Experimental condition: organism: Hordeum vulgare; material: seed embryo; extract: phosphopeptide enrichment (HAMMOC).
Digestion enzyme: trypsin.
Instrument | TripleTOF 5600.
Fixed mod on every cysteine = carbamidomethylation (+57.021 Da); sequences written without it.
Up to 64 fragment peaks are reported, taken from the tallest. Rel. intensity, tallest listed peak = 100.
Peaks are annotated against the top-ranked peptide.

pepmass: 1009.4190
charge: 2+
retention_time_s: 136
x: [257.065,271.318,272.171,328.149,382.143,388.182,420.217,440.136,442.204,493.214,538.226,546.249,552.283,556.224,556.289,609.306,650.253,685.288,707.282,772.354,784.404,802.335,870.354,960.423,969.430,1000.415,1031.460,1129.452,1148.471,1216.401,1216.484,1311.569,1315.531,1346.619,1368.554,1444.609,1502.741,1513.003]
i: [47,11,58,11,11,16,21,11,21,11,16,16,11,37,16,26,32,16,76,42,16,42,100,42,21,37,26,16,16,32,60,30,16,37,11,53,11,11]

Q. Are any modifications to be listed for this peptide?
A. Yes, this peptide has phosphorylation on S17.

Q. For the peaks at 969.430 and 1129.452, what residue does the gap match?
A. The gap is 160.022, which matches cysteine (C) with carbamidomethylation, residue mass 160.031.

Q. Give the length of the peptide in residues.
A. 19 residues long.

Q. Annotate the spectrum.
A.
y2	272.171
y5-H3PO4	552.283
y9-H2O(2+)	556.224
y6-H3PO4	609.306
y5	650.253
b8-H2O	685.288
y6	707.282
y7	870.354
precursor-H3PO4(2+)	960.423
y8	969.430
precursor-H2O(2+)	1000.415
y9-H3PO4	1031.460
y9	1129.452
b12	1148.471
y10	1216.484
b13	1311.569
y11	1315.531
y12-H3PO4	1346.619
b14	1368.554
y12	1444.609

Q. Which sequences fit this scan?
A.
  GESGSGVEVSCVYGPNS(ph)PR (confidence 99%)